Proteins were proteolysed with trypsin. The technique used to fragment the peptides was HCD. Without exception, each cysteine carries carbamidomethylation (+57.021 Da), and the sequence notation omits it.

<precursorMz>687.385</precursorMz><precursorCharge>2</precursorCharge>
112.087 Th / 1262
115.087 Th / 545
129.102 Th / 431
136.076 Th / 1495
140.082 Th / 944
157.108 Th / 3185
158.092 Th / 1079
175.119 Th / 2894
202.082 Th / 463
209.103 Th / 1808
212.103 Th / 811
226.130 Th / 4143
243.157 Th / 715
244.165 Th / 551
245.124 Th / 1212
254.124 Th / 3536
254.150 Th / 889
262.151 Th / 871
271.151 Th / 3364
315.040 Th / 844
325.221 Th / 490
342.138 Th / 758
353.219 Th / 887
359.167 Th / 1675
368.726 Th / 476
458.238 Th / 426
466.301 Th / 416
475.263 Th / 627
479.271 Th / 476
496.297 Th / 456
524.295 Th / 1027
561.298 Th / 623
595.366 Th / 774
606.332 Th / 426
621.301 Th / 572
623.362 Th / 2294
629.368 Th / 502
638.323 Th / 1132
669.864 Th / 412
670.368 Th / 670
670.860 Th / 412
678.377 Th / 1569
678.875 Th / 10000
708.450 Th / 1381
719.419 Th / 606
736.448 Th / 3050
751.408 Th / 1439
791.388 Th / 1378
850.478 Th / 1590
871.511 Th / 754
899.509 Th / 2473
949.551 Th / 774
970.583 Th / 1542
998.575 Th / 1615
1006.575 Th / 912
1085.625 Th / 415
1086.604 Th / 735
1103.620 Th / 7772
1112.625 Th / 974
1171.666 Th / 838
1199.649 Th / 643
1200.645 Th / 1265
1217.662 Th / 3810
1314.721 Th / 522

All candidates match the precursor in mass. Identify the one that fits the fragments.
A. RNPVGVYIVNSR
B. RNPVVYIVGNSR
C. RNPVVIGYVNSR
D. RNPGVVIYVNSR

The peptide is RNPGVVIYVNSR (D). A count of matched b and y ions gives 15 for A, 9 for B, 14 for C and 19 for D.

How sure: 99%
Assigned peaks: imm. R-NH3 = 112.087; imm. Y = 136.076; y1-H2O+ = 157.108; y1-NH3+ = 158.092; y1+ = 175.119; internal NS = 202.082; internal NP = 212.103; a2+ = 243.157; y2-NH3+ = 245.124; b2-NH3+ = 254.124; internal PGV = 254.150; y2+ = 262.151; b2+ = 271.151; internal PGVV = 353.219; y3-NH3+ = 359.167; b7++ = 368.726; y4-NH3+ = 458.238; internal PGVVI = 466.301; y4+ = 475.263; a5+ = 496.297; b5+ = 524.295; a6+ = 595.366; b6-NH3+ = 606.332; y5-NH3+ = 621.301; b6+ = 623.362; internal PGVVIY = 629.368; y5+ = 638.323; precursor-H2O++ = 678.377; precursor-NH3++ = 678.875; a7+ = 708.450; b7-NH3+ = 719.419; b7+ = 736.448; y6+ = 751.408; y7+ = 850.478; a8+ = 871.511; b8+ = 899.509; y8+ = 949.551; a9+ = 970.583; b9+ = 998.575; y9+ = 1006.575; y10-NH3+ = 1086.604; y10+ = 1103.620; b10+ = 1112.625; b11+ = 1199.649; y11-NH3+ = 1200.645; y11+ = 1217.662